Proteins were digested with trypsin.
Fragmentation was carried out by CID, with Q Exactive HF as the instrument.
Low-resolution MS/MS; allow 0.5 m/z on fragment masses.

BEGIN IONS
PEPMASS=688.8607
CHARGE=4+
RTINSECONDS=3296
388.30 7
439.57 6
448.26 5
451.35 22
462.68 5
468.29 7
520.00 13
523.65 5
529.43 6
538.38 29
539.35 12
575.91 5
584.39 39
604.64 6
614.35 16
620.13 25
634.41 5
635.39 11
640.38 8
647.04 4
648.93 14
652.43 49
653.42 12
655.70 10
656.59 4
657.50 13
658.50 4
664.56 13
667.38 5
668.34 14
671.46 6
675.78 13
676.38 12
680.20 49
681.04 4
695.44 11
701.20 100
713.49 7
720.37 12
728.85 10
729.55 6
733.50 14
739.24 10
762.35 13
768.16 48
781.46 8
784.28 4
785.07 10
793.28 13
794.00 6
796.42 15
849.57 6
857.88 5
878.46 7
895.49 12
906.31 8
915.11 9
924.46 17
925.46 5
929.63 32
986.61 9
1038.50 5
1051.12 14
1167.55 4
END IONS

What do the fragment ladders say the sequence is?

A precursor at m/z 688.8607 with charge 4+ means a neutral mass of 2751.414 Da.

In the y series, reading runs from the C-terminus and begins at water plus a proton (19.018):
y1 451.35: +432.33 = K(+304.21)
y2 538.38: +87.03 = S
y3 652.43: +114.05 = N
y4 781.46: +129.03 = E
y5 895.49: +114.03 = N
Delta mass, final y ion to intact peptide (MH+): 1856.93 = a gap that this step does not resolve

b-ion series, N-terminus onward, starting at 1.007 (a proton):
b1 468.29: +467.28 = Y with the terminal +304.21
b3 668.34: +200.05 = perhaps A + E, or L/I + S, or T + V (order unknown)
b4 796.42: +128.08 = Q
b5 924.46: +128.04 = Q
b6 1038.50: +114.04 = N
b7 1167.55: +129.05 = E

Between the cleavages of b 1167.55 and y 895.49, by the precursor mass: 690.39 = a gap that this step does not resolve

Result: [TMTpro]-Y[gap 200.05]QQNE[gap 690.39]NENSK[TMTpro], incomplete where a mass is shown.

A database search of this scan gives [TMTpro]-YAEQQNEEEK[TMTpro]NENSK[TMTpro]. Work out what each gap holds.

AE weighs 200.080, for the gap of 200.05.
EEK[TMTpro] weighs 690.387, for the gap of 690.39.
Peptide mass: 2751.413 Da (calculated).

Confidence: very high, 99%
Matched peaks: 451.35 = y1 | 538.38 = y2 | 652.43 = y3 | 781.46 = y4 | 895.49 = y5 | 448.26 = y5^2 | 664.56 = y6^2 | 728.85 = y7^2 | 857.88 = y9^2 | 915.11 = y10^2 | 468.29 = b1 | 668.34 = b3 | 796.42 = b4 | 924.46 = b5 | 1038.50 = b6 | 1167.55 = b7 | 584.39 = b7^2 | 648.93 = b8^2 | 713.49 = b9^2 | 929.63 = b10^2 | 986.61 = b11^2 | 1051.12 = b12^2 | 634.41 = y3-H2O | 635.39 = y3-NH3 | 878.46 = y5-NH3 | 640.38 = a3 | 653.42 = y3+i | 925.46 = b5+i